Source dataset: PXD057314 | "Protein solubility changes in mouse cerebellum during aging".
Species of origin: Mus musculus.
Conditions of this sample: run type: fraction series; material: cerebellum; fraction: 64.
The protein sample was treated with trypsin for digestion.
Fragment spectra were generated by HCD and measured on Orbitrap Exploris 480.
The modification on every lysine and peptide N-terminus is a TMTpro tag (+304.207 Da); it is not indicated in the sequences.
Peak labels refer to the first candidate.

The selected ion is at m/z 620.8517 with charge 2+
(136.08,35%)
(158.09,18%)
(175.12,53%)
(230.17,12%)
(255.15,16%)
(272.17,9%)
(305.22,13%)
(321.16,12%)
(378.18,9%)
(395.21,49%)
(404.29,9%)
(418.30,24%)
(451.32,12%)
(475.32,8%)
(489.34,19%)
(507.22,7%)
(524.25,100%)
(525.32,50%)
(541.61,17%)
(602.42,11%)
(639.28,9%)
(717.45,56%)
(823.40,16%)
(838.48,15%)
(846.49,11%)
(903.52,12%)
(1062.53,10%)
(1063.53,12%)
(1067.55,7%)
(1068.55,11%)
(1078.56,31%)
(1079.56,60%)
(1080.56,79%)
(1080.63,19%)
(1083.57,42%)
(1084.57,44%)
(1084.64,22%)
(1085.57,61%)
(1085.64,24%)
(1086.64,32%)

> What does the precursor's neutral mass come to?
Neutral mass = 2 × (m/z − 1.00728) = 1239.689 Da.

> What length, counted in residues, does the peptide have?
It has 8 residues.

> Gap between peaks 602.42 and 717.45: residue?
A difference of 115.03 is observed; it matches aspartate (D), residue mass 115.03.

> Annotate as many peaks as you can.
Imm-Y = 136.08; y1-17 = 158.09; y1 = 175.12; whole tag = 305.22; y2-17 = 321.16; y3-17 = 378.18; y3 = 395.21; b1 = 418.30; b2 = 489.34; y4-17 = 507.22; y4 = 524.25; b3 = 602.42; y5 = 639.28; b4 = 717.45; y7 = 823.40; b5 = 846.49; b6 = 903.52

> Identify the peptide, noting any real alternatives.
LALDEGYR, 99%

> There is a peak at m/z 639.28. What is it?
The annotation at m/z 639.28 is y5, which stands for the last 5 residues (DEGYR), charge 1+.

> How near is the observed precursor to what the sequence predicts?
Calculated m/z: 620.8465; error: +8.4 ppm.